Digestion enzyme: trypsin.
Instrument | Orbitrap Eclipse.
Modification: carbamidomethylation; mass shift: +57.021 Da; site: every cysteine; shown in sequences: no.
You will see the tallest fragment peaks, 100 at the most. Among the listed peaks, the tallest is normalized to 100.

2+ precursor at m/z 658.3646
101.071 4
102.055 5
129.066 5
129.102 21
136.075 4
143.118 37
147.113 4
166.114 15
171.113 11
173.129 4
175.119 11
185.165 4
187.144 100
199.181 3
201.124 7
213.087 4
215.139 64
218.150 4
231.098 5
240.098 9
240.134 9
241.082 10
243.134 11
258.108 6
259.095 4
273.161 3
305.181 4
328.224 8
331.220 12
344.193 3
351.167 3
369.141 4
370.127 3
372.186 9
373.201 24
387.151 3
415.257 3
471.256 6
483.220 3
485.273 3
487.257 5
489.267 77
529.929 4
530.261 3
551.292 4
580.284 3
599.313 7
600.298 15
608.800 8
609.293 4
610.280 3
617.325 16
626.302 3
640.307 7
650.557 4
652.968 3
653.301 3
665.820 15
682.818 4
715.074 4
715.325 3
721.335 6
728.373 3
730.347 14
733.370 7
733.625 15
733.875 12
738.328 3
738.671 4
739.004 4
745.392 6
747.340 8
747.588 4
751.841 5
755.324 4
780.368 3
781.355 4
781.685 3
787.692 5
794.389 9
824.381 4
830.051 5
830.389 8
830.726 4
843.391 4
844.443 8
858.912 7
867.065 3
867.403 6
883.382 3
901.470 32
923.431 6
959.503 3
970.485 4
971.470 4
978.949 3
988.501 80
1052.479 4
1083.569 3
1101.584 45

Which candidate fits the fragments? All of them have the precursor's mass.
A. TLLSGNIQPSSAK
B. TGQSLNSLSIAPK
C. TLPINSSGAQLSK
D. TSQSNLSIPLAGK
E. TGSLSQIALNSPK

TLLSGNIQPSSAK, listed as A.

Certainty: 0.99
Peak identities:
imm. Q: 101.071
y1-H2O: 129.102
y1: 147.113
a2: 187.144
y2-NH3: 201.124
b2: 215.139
y2: 218.150
y3: 305.181
b3: 328.224
internal-LSGN: 372.186
b4: 415.257
y5-H2O: 471.256
y5: 489.267
y11^2: 551.292
y6-H2O: 599.313
y6-NH3: 600.298
y6: 617.325
y8: 844.443
y9: 901.470
y10-H2O: 970.485
y10-NH3: 971.470
y10: 988.501
y11-H2O: 1083.569
y11: 1101.584